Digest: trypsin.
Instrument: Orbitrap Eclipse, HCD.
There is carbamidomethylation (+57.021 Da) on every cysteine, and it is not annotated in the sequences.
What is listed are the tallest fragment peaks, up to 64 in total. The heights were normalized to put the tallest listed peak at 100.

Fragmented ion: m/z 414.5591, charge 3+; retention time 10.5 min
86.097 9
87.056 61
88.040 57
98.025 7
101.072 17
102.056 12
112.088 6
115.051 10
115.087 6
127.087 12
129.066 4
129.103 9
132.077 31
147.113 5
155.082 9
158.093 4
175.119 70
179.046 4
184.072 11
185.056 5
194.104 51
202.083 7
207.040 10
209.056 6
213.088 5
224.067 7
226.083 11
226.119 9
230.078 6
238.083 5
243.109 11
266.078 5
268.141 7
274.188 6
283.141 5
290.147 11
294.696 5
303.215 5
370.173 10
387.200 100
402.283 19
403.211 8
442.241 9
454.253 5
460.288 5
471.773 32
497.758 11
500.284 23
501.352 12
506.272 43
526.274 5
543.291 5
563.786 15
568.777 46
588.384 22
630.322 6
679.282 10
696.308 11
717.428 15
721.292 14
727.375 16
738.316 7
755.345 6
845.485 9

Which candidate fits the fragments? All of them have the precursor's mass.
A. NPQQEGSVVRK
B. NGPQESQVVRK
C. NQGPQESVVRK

Answer C: NQGPQESVVRK. Counting the matched b and y ions gives 6 for A, 5 for B and 11 for C.

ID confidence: 99%
Explained peaks:
147.11 → y1
303.22 → y2
402.28 → y3
501.35 → y4
588.38 → y5
294.70 → y5(2+)
717.43 → y6
845.49 → y7
471.77 → y8(2+)
500.28 → y9(2+)
243.11 → b2
129.10 → y1-H2O
226.08 → b2-NH3
87.06 → a1
283.14 → int(QGP)
101.07 → imm Q
102.06 → imm E
112.09 → imm R-NH3